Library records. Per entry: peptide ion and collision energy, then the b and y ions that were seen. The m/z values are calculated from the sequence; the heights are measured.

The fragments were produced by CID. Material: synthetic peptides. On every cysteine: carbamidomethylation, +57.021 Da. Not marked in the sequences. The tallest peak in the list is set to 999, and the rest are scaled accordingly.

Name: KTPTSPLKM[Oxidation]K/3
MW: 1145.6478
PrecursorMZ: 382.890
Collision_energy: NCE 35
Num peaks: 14
147.113 54 y1
230.150 27 b2
294.148 27 y2
316.694 81 y5 2+
363.213 81 b7 2+
410.733 27 y7 2+
422.243 54 y3
427.261 54 b8 2+
428.250 27 b4
459.260 999 y8 2+
500.778 135 b9 2+
509.784 783 y9 2+
515.282 189 b5
632.380 27 y5

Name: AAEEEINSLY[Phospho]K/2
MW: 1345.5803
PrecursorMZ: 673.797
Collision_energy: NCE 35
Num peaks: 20
272.124 430 b3
390.142 490 y2
401.167 100 b4
473.718 40 y7 2+
503.227 180 y3
530.209 270 b5
538.239 40 y8 2+
590.259 420 y4
602.760 899 y9 2+
638.279 160 y10 2+
643.293 410 b6
704.302 999 y5
757.336 140 b7
817.386 649 y6
844.368 90 b8
946.428 460 y7
957.452 150 b9
1075.471 310 y8
1200.482 140 b10
1204.513 70 y9

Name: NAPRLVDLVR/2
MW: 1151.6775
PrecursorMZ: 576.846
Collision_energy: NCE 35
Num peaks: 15
175.119 80 y1
274.187 20 y2
387.271 809 y3
439.241 30 b4
440.256 20 b8 2+
484.306 100 y8 2+
502.298 50 y4
519.825 50 y9 2+
552.325 20 b5
601.367 40 y5
651.394 30 b6
714.451 90 y6
766.421 999 b7
879.505 110 b8
978.573 190 b9

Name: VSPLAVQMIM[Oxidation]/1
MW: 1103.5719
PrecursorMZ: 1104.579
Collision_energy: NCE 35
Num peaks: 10
410.178 10 y3
468.282 60 b5
538.236 140 y4
567.350 80 b6
637.305 50 y5
695.409 140 b7
708.342 40 y6
826.449 430 b8
918.479 579 y8
939.533 999 b9

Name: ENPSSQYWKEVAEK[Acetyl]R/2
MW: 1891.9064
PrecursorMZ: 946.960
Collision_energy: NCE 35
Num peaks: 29
345.224 130 y2
474.267 60 y3
545.304 160 y4
625.278 20 b10 2+
625.830 20 y9 2+
643.268 10 b6
644.373 160 y5
689.859 20 y10 2+
733.375 70 y11 2+
773.415 290 y6
774.852 40 b13 2+
776.891 10 y12 2+
806.332 40 b7
825.418 999 y13 2+
882.439 200 y14 2+
901.510 230 y7
992.411 50 b8
1087.589 320 y8
1120.506 20 b9
1249.548 40 b10
1250.653 260 y9
1348.617 60 b11
1378.711 80 y10
1419.654 20 b12
1465.743 60 y11
1548.697 50 b13
1552.775 20 y12
1649.828 20 y13
1718.802 20 b14

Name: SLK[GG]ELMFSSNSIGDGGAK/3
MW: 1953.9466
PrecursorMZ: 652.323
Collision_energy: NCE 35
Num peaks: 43
201.123 20 b2
275.171 20 y3
332.193 90 y4
343.198 40 b5 2+
352.682 60 y8 2+
408.718 40 b6 2+
409.704 50 y9 2+
443.261 130 b3
447.220 100 y5
453.220 70 y10 2+
482.252 130 b7 2+
496.736 130 y11 2+
504.241 999 y6
525.768 180 b8 2+
569.284 90 b9 2+
570.270 450 y12 2+
572.304 90 b4
617.325 500 y7
626.306 210 b10 2+
635.790 340 y13 2+
669.822 270 b11 2+
685.388 250 b5
692.332 50 y14 2+
704.357 260 y8
726.364 230 b12 2+
754.874 50 b13 2+
756.854 70 y15 2+
812.388 200 b14 2+
816.428 360 b6
818.400 180 y9
840.898 60 b15 2+
869.409 130 b16 2+
877.923 490 y16 2+
904.928 70 b17 2+
905.432 170 y10
934.465 20 y17 2+
963.497 190 b7
992.464 90 y11
1050.529 60 b8
1137.561 30 b9
1139.533 20 y12
1251.604 20 b10
1338.636 20 b11

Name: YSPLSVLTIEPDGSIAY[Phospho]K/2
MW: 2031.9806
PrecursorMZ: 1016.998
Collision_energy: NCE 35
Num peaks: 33
348.155 20 b3
390.142 70 y2
461.239 80 b4
530.223 60 y9 2+
548.271 40 b5
574.264 50 y4
637.289 40 y11 2+
647.340 90 b6
661.296 70 y5
718.317 130 y6
743.365 40 y13 2+
760.424 200 b7
786.881 90 y14 2+
833.344 220 y7
843.424 220 y15 2+
861.472 170 b8
891.950 569 y16 2+
930.397 999 y8
935.466 200 y17 2+
974.556 529 b9
1059.439 629 y9
1103.598 270 b10
1172.523 300 y10
1200.651 80 b11
1273.571 480 y11
1315.678 110 b12
1372.699 80 b13
1386.655 350 y12
1459.731 40 b14
1485.724 110 y13
1572.756 110 y14
1643.853 70 b16
1886.882 80 b17

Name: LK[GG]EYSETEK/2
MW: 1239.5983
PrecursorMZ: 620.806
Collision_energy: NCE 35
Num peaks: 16
276.155 20 y2
356.229 170 b2
377.203 70 y3
485.272 200 b3
506.246 80 y4
547.754 30 b8 2+
564.264 440 y8 2+
593.278 300 y5
648.335 90 b4
735.367 40 b5
756.341 330 y6
864.410 60 b6
885.384 999 y7
965.457 30 b7
1094.500 70 b8
1127.521 20 y8

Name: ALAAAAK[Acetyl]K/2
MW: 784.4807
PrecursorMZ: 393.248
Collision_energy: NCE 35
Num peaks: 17
147.113 240 y1
185.128 440 b2
230.150 20 y4 2+
256.166 200 b3
301.187 120 y6 2+
317.218 350 y2
320.195 20 b7 2+
327.203 170 b4
357.729 90 y7 2+
388.255 180 y3
398.240 40 b5
459.293 300 y4
469.277 200 b6
530.330 280 y5
601.367 999 y6
639.382 220 b7
714.451 10 y7

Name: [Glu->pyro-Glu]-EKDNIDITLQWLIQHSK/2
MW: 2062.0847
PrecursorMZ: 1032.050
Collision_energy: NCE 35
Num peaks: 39
355.161 50 b3
371.204 100 y3
469.204 80 b4
499.262 130 y4
512.769 10 b9 2+
520.288 20 y8 2+
576.830 10 y9 2+
582.288 170 b5
612.346 230 y5
627.354 20 y10 2+
669.838 60 b11 2+
683.896 50 y11 2+
697.315 320 b6
725.430 220 y6
726.380 60 b12 2+
741.409 40 y12 2+
782.922 70 b13 2+
797.951 50 y13 2+
810.399 300 b7
846.951 30 b14 2+
854.973 280 y14 2+
911.447 589 b8
912.486 290 y15 2+
915.481 100 b15 2+
958.997 130 b16 2+
976.534 30 y16 2+
1024.531 20 b9
1039.568 120 y8
1152.589 460 b10
1253.700 999 y10
1338.669 80 b11
1366.784 509 y11
1451.753 100 b12
1481.811 500 y12
1564.837 110 b13
1594.895 60 y13
1692.896 90 b14
1829.954 40 b15
1916.986 40 b16

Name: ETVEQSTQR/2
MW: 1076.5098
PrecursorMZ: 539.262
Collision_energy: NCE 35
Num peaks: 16
175.119 110 y1
231.098 40 b2
303.178 200 y2
330.166 50 b3
374.683 170 y6 2+
404.225 350 y3
424.217 230 y7 2+
459.209 90 b4
474.741 90 y8 2+
491.257 999 y4
587.267 70 b5
619.316 699 y5
674.299 20 b6
748.358 470 y6
847.427 160 y7
903.405 30 b8